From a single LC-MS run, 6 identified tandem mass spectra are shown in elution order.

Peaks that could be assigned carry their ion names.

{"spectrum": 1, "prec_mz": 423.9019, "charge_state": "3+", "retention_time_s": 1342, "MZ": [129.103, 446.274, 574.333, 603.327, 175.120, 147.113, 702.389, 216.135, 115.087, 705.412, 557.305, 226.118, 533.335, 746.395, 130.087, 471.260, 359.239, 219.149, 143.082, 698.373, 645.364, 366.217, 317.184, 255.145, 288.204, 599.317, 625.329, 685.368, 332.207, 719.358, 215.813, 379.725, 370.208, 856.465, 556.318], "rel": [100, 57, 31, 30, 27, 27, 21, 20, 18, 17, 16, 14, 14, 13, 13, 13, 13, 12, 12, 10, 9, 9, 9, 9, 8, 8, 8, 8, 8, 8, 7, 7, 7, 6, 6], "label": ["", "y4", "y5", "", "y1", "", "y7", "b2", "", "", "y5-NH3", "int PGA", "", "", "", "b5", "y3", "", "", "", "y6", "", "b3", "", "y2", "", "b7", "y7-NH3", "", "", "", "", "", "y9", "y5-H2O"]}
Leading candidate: SKTPGPGAQSALR
Match probability: 0.99
Bond coverage: 11 of 12
Organism: Plasmodium falciparum

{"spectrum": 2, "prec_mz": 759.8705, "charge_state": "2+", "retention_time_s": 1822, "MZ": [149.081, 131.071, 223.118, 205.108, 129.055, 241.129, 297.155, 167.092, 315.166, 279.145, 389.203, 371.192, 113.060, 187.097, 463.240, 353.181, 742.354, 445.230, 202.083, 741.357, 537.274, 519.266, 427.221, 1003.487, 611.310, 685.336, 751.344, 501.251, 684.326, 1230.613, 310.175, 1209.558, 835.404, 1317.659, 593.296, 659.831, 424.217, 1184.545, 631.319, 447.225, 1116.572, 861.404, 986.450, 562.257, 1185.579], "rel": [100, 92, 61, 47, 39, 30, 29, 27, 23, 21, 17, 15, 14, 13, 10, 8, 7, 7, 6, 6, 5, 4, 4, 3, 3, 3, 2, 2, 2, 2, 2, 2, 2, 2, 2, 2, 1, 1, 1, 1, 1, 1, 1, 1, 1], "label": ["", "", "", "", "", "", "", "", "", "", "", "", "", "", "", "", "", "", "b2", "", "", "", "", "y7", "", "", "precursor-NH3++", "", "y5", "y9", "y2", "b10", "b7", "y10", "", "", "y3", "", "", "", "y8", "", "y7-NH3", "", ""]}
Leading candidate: NSSNIYRPYNYK
Match probability: 0.90
Bond coverage: 7 of 11
Organism: Plasmodium falciparum

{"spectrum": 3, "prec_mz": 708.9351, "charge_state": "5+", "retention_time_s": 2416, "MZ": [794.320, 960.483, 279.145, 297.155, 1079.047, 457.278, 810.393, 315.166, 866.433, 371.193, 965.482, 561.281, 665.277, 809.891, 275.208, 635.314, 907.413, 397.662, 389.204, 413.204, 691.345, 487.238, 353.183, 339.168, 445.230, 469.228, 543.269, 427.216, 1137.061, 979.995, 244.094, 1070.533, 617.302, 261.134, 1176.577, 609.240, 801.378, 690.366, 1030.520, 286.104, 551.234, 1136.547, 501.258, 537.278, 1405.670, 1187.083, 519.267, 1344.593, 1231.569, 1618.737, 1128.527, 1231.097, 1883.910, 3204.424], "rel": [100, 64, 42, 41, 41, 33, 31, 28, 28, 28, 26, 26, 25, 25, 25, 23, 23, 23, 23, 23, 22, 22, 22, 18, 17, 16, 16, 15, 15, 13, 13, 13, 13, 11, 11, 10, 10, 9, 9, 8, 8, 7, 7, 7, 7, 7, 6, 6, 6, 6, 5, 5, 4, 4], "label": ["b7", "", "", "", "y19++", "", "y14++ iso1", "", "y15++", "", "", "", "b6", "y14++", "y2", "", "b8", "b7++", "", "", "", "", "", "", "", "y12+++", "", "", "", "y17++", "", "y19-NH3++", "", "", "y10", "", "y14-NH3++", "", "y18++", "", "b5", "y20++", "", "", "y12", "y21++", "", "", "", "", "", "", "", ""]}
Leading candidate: NAHNNNEISSSTDPTNIINVNDKDNENSVDKK
Match probability: 0.90
Bond coverage: 14 of 31
Organism: Plasmodium falciparum

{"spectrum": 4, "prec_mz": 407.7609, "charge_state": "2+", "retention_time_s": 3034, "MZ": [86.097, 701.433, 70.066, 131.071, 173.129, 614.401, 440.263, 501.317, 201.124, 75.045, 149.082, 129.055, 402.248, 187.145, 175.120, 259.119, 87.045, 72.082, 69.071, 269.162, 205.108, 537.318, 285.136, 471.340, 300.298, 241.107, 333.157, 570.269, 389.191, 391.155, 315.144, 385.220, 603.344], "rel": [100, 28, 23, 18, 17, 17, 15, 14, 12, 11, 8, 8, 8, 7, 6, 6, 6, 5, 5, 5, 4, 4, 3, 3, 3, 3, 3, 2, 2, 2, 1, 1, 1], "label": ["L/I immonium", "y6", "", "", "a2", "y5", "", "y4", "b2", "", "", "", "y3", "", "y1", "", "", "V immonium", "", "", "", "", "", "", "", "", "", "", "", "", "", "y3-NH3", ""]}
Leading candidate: ISLVNLR
Match probability: 0.98
Bond coverage: 5 of 6
Organism: Plasmodium falciparum

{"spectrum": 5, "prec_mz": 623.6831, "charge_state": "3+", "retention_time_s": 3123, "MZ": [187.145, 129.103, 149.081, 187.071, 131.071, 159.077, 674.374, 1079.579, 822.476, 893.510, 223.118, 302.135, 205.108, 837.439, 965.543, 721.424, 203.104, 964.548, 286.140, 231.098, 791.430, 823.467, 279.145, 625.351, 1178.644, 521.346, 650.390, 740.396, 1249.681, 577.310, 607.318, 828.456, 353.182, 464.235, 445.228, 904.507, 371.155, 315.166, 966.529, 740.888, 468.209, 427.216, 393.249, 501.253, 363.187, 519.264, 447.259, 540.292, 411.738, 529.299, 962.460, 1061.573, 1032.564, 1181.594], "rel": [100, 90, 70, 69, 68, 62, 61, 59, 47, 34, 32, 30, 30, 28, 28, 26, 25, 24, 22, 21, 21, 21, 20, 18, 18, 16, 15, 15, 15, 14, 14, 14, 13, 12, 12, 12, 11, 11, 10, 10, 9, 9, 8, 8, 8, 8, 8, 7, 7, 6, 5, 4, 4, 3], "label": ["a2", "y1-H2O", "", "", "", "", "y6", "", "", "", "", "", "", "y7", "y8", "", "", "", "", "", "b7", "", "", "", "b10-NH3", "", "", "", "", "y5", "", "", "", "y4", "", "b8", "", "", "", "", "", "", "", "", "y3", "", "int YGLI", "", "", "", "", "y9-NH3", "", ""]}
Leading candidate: TLDKYGLIKYPLTSEK
Match probability: 0.90
Bond coverage: 7 of 15
Organism: Plasmodium falciparum
Probable second peptide in the scan: GETTTEAVDAATAEKVFK (3+, m/z 623.31): b2 at 187.07 | y3 at 393.25 | y4 at 521.35 | y5 at 650.39 | y6 at 721.42 | y7 at 822.48 | y8 at 893.51 | y9 at 964.55 | y10 at 1079.58 | y12 at 1249.68

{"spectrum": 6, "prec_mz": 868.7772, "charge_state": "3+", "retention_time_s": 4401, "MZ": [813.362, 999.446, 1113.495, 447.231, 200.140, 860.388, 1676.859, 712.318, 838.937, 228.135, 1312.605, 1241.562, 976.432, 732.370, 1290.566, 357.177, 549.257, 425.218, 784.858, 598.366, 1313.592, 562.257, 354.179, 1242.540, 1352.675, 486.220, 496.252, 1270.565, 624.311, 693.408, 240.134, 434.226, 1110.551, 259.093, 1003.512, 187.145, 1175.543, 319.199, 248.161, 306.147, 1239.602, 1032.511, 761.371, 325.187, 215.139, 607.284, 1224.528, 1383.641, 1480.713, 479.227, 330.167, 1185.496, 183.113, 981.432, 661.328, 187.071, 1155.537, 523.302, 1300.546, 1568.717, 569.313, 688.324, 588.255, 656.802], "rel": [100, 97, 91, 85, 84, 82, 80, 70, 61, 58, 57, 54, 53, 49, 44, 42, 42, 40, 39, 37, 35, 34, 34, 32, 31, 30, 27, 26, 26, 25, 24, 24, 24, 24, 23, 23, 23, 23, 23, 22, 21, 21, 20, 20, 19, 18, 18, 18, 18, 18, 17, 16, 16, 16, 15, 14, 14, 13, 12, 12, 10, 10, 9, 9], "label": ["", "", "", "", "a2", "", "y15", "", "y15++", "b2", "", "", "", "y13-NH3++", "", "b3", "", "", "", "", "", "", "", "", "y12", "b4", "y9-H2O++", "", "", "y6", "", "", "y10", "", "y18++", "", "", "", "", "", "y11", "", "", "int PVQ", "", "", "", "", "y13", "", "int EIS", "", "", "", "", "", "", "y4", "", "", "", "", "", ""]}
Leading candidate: NLEEISEIPVQLETSNDGIGYRK
Match probability: 0.99
Bond coverage: 11 of 22
Organism: Plasmodium falciparum

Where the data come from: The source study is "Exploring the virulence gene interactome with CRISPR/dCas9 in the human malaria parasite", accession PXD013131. Species of origin: Plasmodium falciparum 3D7. The study identifies proteins associated with var virulence gene regulatory elements in Plasmodium falciparum by targeting a tagged, catalytically inactive Cas9 to var promoters or introns, cross-linking, and immunoprecipitating chromatin for label-free proteomics. A non-targeted dCas9 strain served as background control, with replicate immunoprecipitations per strain. Sample conditions: strain: 3D7. For digestion, trypsin was used. Data were collected with HCD fragmentation on Q Exactive HF-X.